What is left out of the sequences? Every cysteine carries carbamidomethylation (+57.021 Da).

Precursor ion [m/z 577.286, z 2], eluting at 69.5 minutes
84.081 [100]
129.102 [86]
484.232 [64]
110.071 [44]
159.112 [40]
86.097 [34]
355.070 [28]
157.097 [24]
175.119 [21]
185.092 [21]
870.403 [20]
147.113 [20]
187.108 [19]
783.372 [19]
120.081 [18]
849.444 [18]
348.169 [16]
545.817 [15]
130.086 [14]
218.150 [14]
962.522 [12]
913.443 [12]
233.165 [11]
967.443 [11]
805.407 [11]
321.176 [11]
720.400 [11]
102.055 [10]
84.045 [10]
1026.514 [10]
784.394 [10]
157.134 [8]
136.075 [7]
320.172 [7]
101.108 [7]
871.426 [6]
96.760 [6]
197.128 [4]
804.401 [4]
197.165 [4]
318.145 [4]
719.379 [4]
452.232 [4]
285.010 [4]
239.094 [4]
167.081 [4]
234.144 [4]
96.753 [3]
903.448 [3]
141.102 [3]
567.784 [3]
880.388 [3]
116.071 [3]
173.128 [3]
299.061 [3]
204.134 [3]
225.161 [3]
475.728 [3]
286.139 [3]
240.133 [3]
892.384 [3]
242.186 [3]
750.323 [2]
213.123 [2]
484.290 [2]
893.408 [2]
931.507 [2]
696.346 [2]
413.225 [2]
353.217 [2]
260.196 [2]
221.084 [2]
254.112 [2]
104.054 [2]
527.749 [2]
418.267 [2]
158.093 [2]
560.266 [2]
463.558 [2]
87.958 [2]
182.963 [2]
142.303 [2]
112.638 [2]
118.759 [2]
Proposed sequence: VSPSSMM[Oxidation]TVAK, probability 0.50; alternatively VSPSSM[Oxidation]MTVAK, probability 0.45
Same sequence; the site is what is uncertain.
Protein match: Adenosine kinase (TRIADDRAFT_50549, B3S1W1) | Protein positions: 174-184
Ions assigned under the best match: 84.081 -> imm(K-NH3), 101.108 -> imm(K), 104.054 -> imm(M), 129.102 -> y1-H2O, 130.086 -> y1-NH3, 147.113 -> y1, 159.112 -> a2, 187.108 -> b2, 218.150 -> y2, 418.267 -> y4, 452.232 -> y9-CH4SO^2, 484.232 -> y9^2, 527.749 -> y10^2, 696.346 -> y6, 719.379 -> y7-CH4SO, 783.372 -> y7, 870.403 -> y8

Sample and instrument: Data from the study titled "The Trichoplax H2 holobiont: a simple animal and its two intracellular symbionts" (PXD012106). The sample originates from Trichoplax sp. H2. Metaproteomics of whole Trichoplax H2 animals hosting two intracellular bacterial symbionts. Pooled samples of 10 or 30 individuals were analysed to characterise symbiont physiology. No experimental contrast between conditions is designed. Sample conditions: material: whole animals. Digestion protease: trypsin. Instrument: Q Exactive, HCD.